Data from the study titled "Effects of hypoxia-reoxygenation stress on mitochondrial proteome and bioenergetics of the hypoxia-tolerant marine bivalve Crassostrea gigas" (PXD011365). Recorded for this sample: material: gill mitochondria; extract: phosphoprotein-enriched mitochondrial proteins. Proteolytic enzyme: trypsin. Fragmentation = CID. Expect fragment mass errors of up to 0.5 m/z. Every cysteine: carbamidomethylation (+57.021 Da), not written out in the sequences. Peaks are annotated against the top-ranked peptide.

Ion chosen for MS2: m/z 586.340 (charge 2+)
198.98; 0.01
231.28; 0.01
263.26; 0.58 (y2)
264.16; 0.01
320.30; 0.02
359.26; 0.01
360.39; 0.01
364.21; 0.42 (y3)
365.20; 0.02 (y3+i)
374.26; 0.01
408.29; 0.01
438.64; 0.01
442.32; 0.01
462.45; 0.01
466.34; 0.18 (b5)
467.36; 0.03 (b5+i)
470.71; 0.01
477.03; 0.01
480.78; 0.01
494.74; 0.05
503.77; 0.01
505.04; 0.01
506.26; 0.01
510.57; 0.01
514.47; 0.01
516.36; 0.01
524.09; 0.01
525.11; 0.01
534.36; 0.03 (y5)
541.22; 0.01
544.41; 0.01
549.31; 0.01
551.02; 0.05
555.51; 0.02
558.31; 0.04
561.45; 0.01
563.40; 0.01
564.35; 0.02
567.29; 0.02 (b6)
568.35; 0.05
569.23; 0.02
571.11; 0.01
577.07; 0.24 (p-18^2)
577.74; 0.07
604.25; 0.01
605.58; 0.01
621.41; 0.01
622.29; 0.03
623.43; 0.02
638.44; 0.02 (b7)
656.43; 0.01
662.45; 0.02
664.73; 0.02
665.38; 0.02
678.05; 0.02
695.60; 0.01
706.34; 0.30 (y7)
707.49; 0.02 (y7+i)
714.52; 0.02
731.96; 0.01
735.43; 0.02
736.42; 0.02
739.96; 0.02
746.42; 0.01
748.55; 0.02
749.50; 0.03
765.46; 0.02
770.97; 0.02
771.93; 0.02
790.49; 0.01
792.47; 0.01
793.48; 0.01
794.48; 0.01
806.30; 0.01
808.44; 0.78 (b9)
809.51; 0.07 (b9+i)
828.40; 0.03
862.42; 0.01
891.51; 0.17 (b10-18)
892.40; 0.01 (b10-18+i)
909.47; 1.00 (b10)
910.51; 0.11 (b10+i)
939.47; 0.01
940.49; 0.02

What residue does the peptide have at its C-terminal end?
Phenylalanine [F].

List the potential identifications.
{"VPLGVTAGITPF": "99%"}

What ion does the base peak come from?
The signal at m/z 909.47 corresponds to b10, namely the first 10 residues (VPLGVTAGIT), charge 1+.